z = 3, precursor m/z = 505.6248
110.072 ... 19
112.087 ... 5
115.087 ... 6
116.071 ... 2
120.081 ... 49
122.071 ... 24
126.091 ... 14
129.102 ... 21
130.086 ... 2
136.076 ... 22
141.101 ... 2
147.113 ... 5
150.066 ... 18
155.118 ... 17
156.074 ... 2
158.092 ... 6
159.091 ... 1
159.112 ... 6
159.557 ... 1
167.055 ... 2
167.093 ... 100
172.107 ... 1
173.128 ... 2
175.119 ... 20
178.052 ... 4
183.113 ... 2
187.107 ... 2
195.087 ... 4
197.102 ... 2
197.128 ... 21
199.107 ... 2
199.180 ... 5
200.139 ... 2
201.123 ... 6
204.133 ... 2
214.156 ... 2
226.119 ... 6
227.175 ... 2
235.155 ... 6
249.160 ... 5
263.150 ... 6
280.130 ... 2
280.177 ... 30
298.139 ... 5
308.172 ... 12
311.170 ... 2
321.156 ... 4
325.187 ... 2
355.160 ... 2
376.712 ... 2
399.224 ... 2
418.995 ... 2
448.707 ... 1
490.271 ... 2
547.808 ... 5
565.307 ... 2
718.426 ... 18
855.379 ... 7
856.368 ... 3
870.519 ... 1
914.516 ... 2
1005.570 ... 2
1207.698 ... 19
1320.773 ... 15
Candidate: [Carbamidomethyl]-HLLYGRPAVLYR
Confidence in the match: 0.20
Alternative assignments: H[Carbamidomethyl]LLYGRPAVLYR (prob. 0.15)
Assigned peaks, taking the likeliest candidate:
110.072 ... 19 immonium H
112.087 ... 5 immonium R-NH3
115.087 ... 6 unknown
116.071 ... 2 unknown
120.081 ... 49 unknown
122.071 ... 24 unknown
126.091 ... 14 unknown
129.102 ... 21 unknown
130.086 ... 2 unknown
136.076 ... 22 immonium Y
141.101 ... 2 unknown
147.113 ... 5 unknown
150.066 ... 18 unknown
155.118 ... 17 unknown
156.074 ... 2 unknown
158.092 ... 6 y1-NH3
159.091 ... 1 unknown
159.112 ... 6 unknown
159.557 ... 1 unknown
167.055 ... 2 unknown
167.093 ... 100 a1
172.107 ... 1 unknown
173.128 ... 2 unknown
175.119 ... 20 y1
178.052 ... 4 unknown
183.113 ... 2 unknown
187.107 ... 2 unknown
195.087 ... 4 b1
197.102 ... 2 unknown
197.128 ... 21 unknown
199.107 ... 2 unknown
199.180 ... 5 internal LL-CO
200.139 ... 2 unknown
201.123 ... 6 unknown
204.133 ... 2 unknown
214.156 ... 2 unknown
226.119 ... 6 unknown
227.175 ... 2 internal LL
235.155 ... 6 unknown
249.160 ... 5 unknown
263.150 ... 6 unknown
280.130 ... 2 unknown
280.177 ... 30 a2
298.139 ... 5 unknown
308.172 ... 12 b2
311.170 ... 2 unknown
321.156 ... 4 y2-NH3
325.187 ... 2 unknown
355.160 ... 2 unknown
376.712 ... 2 unknown
399.224 ... 2 b6^2
418.995 ... 2 unknown
448.707 ... 1 unknown
490.271 ... 2 unknown
547.808 ... 5 y9^2
565.307 ... 2 unknown
718.426 ... 18 y6
855.379 ... 7 unknown
856.368 ... 3 unknown
870.519 ... 1 unknown
914.516 ... 2 y8-NH3
1005.570 ... 2 unknown
1207.698 ... 19 y10
1320.773 ... 15 y11

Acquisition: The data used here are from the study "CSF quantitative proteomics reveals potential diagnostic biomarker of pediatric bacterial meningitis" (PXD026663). Source organism: Homo sapiens. Conditions of this sample: material: cerebrospinal fluid. Proteolysis was carried out with trypsin. MS instrument: Q Exactive. Peaks come from MaxQuant's processed lists, in which most multiply charged fragments are given as 1+.